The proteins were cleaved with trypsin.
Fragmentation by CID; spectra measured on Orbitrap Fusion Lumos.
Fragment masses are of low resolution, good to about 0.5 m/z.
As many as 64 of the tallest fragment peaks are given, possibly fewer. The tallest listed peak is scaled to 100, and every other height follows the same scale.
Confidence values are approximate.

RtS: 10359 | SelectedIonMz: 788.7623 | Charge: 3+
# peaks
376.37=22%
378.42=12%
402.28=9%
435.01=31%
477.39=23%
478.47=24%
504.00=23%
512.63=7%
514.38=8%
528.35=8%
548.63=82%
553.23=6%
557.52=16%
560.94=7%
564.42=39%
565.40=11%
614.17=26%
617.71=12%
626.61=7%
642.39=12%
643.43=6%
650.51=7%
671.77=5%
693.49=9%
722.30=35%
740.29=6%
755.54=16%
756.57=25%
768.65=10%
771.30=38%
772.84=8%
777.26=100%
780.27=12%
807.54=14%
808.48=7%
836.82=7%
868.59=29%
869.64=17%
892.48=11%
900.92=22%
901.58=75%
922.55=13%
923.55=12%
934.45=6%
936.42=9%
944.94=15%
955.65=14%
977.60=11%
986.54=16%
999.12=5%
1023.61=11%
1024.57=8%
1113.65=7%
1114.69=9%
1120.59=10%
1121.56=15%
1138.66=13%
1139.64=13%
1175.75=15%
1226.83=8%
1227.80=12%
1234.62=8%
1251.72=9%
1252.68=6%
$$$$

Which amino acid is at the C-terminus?
Lysine, i.e. K.

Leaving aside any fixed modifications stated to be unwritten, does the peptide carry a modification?
Yes. To report: a TMT 6/10/11-plex tag on the N-terminus and a TMT 6/10/11-plex tag on K18.

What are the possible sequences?
1) (tmt)-NAVQIISSALDTDNESTK(tmt), probability 99%

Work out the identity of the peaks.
{"376.37": "y1", "435.01": "b6 2+", "477.39": "y2", "514.38": "b3", "548.63": "b9-H2O 2+", "557.52": "b9 2+", "564.42": "y3", "565.40": "y3 13C", "614.17": "b10 2+", "626.61": "y9 2+", "642.39": "b4", "643.43": "b4 13C", "693.49": "y4", "722.30": "b12 2+", "755.54": "b5", "807.54": "y5", "808.48": "y5 13C", "868.59": "b6", "869.64": "b6 13C", "900.92": "b15 2+", "922.55": "y6", "955.65": "b7", "1023.61": "y7", "1024.57": "y7 13C", "1113.65": "b9", "1120.59": "y8-H2O", "1121.56": "y8-NH3", "1138.66": "y8", "1226.83": "b10", "1234.62": "y9-NH3", "1251.72": "y9", "1252.68": "y9 13C"}

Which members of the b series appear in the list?
b3, b4, b5, b6, b7, b9, b10, b12 and b15.

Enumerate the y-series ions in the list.
y1, y2, y3, y4, y5, y6, y7, y8 and y9.